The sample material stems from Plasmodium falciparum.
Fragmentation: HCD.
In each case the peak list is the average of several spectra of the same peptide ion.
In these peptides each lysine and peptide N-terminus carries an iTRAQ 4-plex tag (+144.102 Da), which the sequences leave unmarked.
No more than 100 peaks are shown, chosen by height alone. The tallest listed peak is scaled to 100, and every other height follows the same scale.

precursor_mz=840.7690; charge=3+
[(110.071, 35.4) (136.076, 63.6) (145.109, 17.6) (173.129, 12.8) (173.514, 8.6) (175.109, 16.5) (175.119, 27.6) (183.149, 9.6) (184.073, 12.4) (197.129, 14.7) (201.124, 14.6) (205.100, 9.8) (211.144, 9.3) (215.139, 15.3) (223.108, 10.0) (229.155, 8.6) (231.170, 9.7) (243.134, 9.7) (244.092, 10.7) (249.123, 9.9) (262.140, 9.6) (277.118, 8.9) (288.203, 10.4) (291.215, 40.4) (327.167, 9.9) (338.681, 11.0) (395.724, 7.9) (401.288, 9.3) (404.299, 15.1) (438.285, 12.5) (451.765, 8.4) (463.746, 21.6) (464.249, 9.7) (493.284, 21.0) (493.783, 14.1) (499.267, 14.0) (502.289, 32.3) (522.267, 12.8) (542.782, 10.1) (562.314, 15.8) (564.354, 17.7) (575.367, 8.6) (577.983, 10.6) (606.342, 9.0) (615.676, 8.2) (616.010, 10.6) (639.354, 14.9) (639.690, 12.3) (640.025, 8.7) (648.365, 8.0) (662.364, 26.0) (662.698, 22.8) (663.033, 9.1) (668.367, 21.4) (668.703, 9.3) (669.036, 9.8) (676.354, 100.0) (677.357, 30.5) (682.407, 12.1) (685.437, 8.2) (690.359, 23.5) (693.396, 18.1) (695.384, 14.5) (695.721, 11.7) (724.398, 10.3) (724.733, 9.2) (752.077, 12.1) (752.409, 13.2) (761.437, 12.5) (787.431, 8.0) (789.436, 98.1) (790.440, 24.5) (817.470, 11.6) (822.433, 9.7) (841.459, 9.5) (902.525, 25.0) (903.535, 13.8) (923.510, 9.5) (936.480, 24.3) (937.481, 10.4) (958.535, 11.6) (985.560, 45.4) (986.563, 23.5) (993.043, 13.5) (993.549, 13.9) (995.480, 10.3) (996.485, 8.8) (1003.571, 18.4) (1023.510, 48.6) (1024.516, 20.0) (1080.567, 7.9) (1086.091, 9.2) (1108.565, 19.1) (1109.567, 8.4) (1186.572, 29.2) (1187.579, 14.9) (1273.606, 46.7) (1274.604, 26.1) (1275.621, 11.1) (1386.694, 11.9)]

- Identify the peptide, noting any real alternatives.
    FVGNNLLTMLSYSNEEYILR: 99%

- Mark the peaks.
  136.08: imm(Y) | 145.11: tag ion | 173.13: int. LS-CO | 175.12: y1 | 197.13: int. LT-H2O | 201.12: int. LS | 215.14: int. LT | 244.09: int. NE | 288.20: y2 | 401.29: y3 | 562.31: b4 | 564.35: y4 | 648.37: a5 | 676.35: b5 | 677.36: b5 13C | 693.40: y5 | 761.44: a6 | 789.44: b6 | 790.44: b6 13C | 822.43: y6 | 902.53: b7 | 903.54: b7 13C | 936.48: y7 | 937.48: y7 13C | 985.56: b8-H2O | 986.56: b8-H2O 13C | 1003.57: b8 | 1023.51: y8 | 1024.52: y8 13C | 1186.57: y9 | 1187.58: y9 13C | 1273.61: y10 | 1274.60: y10 13C | 1275.62: y10 13C2 | 1386.69: y11

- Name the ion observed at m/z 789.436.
  m/z 789.436 = b6; the first 6 residues (FVGNNL), charge 1+.

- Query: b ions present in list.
  b4, b5, b6, b7 and b8.

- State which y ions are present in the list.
  y1, y2, y3, y4, y5, y6, y7, y8, y9, y10 and y11.